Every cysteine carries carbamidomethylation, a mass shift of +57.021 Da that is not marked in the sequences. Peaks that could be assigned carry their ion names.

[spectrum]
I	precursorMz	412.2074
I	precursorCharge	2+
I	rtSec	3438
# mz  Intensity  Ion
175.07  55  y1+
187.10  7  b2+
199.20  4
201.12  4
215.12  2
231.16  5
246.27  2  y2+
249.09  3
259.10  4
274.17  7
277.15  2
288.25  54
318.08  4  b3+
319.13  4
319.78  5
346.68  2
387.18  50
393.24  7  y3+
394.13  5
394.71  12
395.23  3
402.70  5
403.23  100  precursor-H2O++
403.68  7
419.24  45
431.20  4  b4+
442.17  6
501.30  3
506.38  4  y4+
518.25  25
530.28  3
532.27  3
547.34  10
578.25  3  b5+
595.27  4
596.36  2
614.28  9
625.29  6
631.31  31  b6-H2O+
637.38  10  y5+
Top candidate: GEMLFAR (0.98)
Modifications: none
Formula: C36H58N10O10S
Theoretical neutral mass: 822.4058 Da
Share of listed intensity explained: 43%
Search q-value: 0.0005
Stretches of unproven order: G1-E2

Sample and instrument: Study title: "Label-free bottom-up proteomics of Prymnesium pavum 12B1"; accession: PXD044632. Derived from Prymnesium parvum. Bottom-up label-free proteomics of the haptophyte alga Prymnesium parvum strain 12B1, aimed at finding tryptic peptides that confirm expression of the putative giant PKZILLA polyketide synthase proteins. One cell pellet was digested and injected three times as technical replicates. Recorded for this sample: strain: 12B1; material: lyophilized cell pellet; extract: tryptic peptides (urea/SDS lysate). Cleaved with trypsin. Data were collected with CID fragmentation on Orbitrap Fusion. Low-resolution MS/MS; allow 0.5 m/z on fragment masses.